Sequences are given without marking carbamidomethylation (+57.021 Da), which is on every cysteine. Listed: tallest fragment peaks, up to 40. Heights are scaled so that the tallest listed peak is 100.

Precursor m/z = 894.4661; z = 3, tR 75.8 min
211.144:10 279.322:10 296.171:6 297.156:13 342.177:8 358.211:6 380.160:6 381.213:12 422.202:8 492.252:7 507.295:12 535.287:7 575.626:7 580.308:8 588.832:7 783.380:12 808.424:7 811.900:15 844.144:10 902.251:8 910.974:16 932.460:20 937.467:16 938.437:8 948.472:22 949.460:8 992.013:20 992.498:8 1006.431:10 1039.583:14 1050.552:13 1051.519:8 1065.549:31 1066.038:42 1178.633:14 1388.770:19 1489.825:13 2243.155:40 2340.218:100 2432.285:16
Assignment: GLGNPLFYNESTPIKLEEVAQFSK (confident)
PTMs: none; Elemental formula: C123H189N29O38; Theoretical neutral mass: 2680.3748 Da; Precursor mass error: +0.6 ppm; Matched intensity: 55%; Protein: Cytochrome b-c1 complex subunit 2, mitochondrial (QCR2, P83782); Protein positions: 154-177; Organism: Candida albicans; Order not fixed by the main ion series: G1-N4, Y8-S11, P13-I14, E18-V19, A20-Q21, F22-K24
Assigned peaks: 211.144 = int(PL); 342.177 = b4; 358.211 = int(PLF); 381.213 = y3; 422.202 = b5-NH3; 492.252 = y4-NH3; 535.287 = b6-NH3; 580.308 = y5; 808.424 = y7; 937.467 = y8; 992.013 = y17++; 1050.552 = y9; 1065.549 = y18++; 1178.633 = y10; 1388.770 = y12; 1489.825 = y13; 2243.155 = y19; 2340.218 = y20

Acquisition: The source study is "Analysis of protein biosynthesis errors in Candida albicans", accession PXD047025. The sample originates from Candida albicans. Sample conditions: strain: T0; genotype: wild type; material: cells; medium: YPD; time: exponential phase (OD 1.0-1.5). The protease used was trypsin. The instrument in this experiment was Q Exactive.